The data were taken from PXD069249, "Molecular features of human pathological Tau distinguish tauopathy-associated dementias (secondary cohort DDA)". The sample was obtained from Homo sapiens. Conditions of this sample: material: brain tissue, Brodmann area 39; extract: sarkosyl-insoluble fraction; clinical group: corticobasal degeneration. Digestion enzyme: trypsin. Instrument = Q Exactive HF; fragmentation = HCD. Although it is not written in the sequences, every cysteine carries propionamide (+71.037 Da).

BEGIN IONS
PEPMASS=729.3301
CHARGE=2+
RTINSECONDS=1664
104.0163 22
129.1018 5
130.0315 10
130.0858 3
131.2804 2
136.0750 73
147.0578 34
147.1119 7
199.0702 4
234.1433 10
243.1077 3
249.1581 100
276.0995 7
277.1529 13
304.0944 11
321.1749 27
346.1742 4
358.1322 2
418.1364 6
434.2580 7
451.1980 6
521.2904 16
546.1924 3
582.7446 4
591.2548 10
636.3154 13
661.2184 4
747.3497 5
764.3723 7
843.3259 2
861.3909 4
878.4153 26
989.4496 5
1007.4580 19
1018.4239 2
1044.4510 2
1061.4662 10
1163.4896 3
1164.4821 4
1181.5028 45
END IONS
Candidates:
- YICENQDSISSK, 99%
Mods: only the fixed ones
Formula: C60H96N16O24S
Calculated mass: 1456.6504 Da
Matched intensity: 82%
Bonds covered: 10 of 11
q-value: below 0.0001
Source protein: Albumin (ALB, P02768)
Residues: 287-298
Neutral mass: 1456.646 Da
Order not shown by the fragments: Y1-I2
Fragment ions:
  129.1018 y(1)-H2O
  130.0858 y(1)-NH3
  136.0750 imm(Y)
  147.1119 y(1)
  234.1433 y(2)
  243.1077 internal-NQ
  249.1581 a(2)
  276.0995 internal-CE-CO
  277.1529 b(2)
  304.0944 internal-CE
  321.1749 y(3)
  358.1322 internal-NQD
  418.1364 internal-CEN
  434.2580 y(4)
  451.1980 b(3)
  521.2904 y(5)
  546.1924 internal-CENQ
  582.7446 y(10)-NH3^2+
  591.2548 y(10)^2+
  636.3154 y(6)
  747.3497 y(7)-NH3
  764.3723 y(7)
  861.3909 y(8)-NH3
  878.4153 y(8)
  989.4496 y(9)-H2O
  1007.4580 y(9)
  1163.4896 y(10)-H2O
  1164.4821 y(10)-NH3
  1181.5028 y(10)